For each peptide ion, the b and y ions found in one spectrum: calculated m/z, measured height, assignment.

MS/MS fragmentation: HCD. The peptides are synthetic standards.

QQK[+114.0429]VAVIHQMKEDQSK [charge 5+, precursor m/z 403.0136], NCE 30
147.113 200 y1+
234.145 120 y2+
257.124 60 b2+
362.203 100 y3+
377.513 130 y9+++
415.208 210 y10+++
433.208 30 y7++
448.231 40 y11+++
471.910 140 y12+++
477.230 150 y4+
497.237 60 y8++
565.767 999 y9++
606.273 160 y5+
622.309 579 y10++
671.843 140 y11++
707.361 150 y12++
734.368 130 y6+
865.408 190 y7+
993.467 150 y8+

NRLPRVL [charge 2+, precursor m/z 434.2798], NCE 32
132.102 290 y1+
231.170 110 y2+
242.666 40 y4++
271.151 310 b2+
319.198 759 b5++
368.732 220 b6++
377.258 100 y6++
384.235 390 b3+
484.324 999 y4+
597.408 749 y5+

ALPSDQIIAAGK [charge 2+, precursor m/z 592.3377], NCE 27
185.128 40 b2+
204.134 10 y2+
346.208 20 y4+
459.293 10 y5+
500.277 999 y10++
815.462 20 y8+
902.494 30 y9+
999.547 110 y10+

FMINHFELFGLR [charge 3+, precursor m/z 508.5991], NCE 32
175.119 90 y1+
279.116 230 b2+
345.224 340 y3+
492.293 380 y4+
509.777 809 y8++
566.799 579 y9++
605.377 250 y5+
623.341 999 y10++
643.302 60 b5+
688.861 849 y11++
734.420 569 y6+
881.488 619 y7+
919.413 140 b7+
1018.547 200 y8+
1132.590 90 y9+

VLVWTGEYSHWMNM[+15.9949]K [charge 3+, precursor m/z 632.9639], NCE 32
147.113 130 y1+
213.160 999 b2+
294.148 70 y2+
312.228 100 b3+
408.191 120 y3+
431.689 20 y6++
498.307 20 b4+
539.232 100 y4+
556.736 50 y8++
621.258 20 y9++
649.768 240 y10++
700.292 430 y11++
725.311 130 y5+
793.332 340 y12++
842.866 140 y13++
862.370 120 y6+
899.408 30 y14++
949.402 110 y7+
1112.465 80 y8+
1241.508 20 y9+
1298.529 120 y10+
1399.577 100 y11+

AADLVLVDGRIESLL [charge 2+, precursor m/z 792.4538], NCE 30
132.102 50 y1+
143.081 100 b2+
245.186 60 y2+
258.108 929 b3+
371.193 739 b4+
470.261 509 b5+
583.345 250 b6+
670.364 50 b13++
682.413 40 b7+
730.446 50 y6+
787.467 360 y7+
902.494 999 y8+
1001.563 919 y9+
1010.563 20 b10+
1114.647 999 y10+
1123.647 20 b11+
1213.715 250 y11+
1252.690 40 b12+
1339.722 40 b13+

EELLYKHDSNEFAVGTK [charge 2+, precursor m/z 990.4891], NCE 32
147.113 270 y1+
248.160 190 y2+
259.092 729 b2+
305.182 789 y3+
372.177 919 b3+
404.250 430 y4+
475.287 250 y5+
485.261 290 b4+
602.783 320 y11++
615.293 80 b10++
622.356 170 y6+
648.324 70 b5+
666.831 150 y12++
679.815 110 b11++
748.362 280 y13++
751.398 70 y7+
753.349 80 b12++
788.868 110 b13++
804.904 190 y14++
861.446 210 y15++
865.441 90 y8+
925.968 130 y16++
952.473 290 y9+
1028.505 230 b8+
1067.500 509 y10+
1204.559 999 y11+
1229.580 60 b10+
1332.654 410 y12+
1358.622 120 b11+
1495.718 320 y13+
1505.691 100 b12+
1576.728 150 b13+
1675.796 130 b14+

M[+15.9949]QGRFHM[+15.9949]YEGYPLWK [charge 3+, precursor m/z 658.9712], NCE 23
147.113 624 y1+
276.101 143 b2+
333.192 446 y2+
387.179 428 b6++
460.697 999 b7++
542.229 392 b8++
543.329 285 y4+
601.781 357 y9++
606.750 696 b9++
635.261 196 b10++
636.292 89 b5+
670.311 143 y10++
716.792 696 b11++
763.414 303 y6+
765.319 125 b12++
773.351 321 b6+
821.861 892 b13++
850.406 571 y13++
892.456 285 y7+
914.435 107 y14++
914.900 196 b14++
1055.520 392 y8+
1202.555 71 y9+

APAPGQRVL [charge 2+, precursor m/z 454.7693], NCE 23
169.097 370 b2+
240.134 420 b3+
335.206 490 y6++
337.187 10 b4+
370.724 220 y7++
387.271 10 y3+
389.222 50 b8++
419.251 440 y8++
572.352 70 y5+
669.404 999 y6+
740.441 370 y7+
837.494 30 y8+

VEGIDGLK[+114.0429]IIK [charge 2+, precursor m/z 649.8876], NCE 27
147.113 150 y1+
229.118 500 b2+
260.197 90 y2+
286.140 350 b3+
373.281 60 y3+
399.224 90 b4+
450.779 30 y7++
507.321 40 y8++
514.251 70 b5+
535.832 300 y9++
600.353 180 y10++
615.419 120 y4+
684.356 30 b7+
728.503 60 y5+
785.524 310 y6+
900.551 929 y7+
926.494 40 b8+
1013.635 80 y8+
1039.578 80 b9+
1070.657 999 y9+
1152.662 90 b10+
1199.699 100 y10+

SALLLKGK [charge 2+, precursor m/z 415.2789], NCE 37
147.113 115 y1+
159.076 770 b2+
204.134 852 y2+
272.160 360 b3+
279.702 65 y5++
332.229 999 y3+
336.244 82 y6++
385.245 33 b4+
445.313 950 y4+
558.397 770 y5+
671.481 295 y6+
742.519 33 y7+